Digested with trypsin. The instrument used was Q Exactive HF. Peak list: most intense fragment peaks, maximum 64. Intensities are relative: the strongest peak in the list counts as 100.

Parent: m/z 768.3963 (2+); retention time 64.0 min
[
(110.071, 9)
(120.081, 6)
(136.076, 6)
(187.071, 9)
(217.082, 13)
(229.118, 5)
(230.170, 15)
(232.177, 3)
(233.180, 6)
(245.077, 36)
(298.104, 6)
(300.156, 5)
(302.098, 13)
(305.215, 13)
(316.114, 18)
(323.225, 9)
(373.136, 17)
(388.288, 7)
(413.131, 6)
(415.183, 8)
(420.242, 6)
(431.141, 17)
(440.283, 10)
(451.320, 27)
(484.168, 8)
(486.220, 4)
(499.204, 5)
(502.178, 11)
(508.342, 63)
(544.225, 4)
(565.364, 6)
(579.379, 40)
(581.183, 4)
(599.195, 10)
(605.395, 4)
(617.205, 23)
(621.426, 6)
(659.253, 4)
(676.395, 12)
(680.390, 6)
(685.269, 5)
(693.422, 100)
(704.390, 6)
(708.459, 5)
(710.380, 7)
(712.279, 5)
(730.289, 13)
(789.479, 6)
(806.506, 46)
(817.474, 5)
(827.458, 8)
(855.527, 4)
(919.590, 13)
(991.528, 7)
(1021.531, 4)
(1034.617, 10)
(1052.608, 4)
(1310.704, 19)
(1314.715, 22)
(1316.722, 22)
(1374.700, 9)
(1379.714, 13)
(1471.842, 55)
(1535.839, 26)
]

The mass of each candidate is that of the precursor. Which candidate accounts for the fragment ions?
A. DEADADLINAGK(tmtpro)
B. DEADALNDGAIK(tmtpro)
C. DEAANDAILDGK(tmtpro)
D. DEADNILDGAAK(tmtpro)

(A)

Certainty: high
Peak labels: y_1 at 451.320, y_2 at 508.342, y_3 at 579.379, y_4 at 693.422, y_5 at 806.506, y_6 at 919.590, y_7 at 1034.617, b_2 at 245.077, b_3 at 316.114, b_4 at 431.141, b_5 at 502.178, b_6 at 617.205, b_7 at 730.289, y_4-NH3 at 676.395, y_5-NH3 at 789.479, b_3-H2O at 298.104, b_4-H2O at 413.131, b_5-H2O at 484.168, b_6-H2O at 599.195, b_7-H2O at 712.279, a_2 at 217.082, internal-AD at 187.071, internal-DL at 229.118, internal-ADL at 300.156, internal-DAD at 302.098, internal-ADAD at 373.136, internal-DADL at 415.183, tag ion at 305.215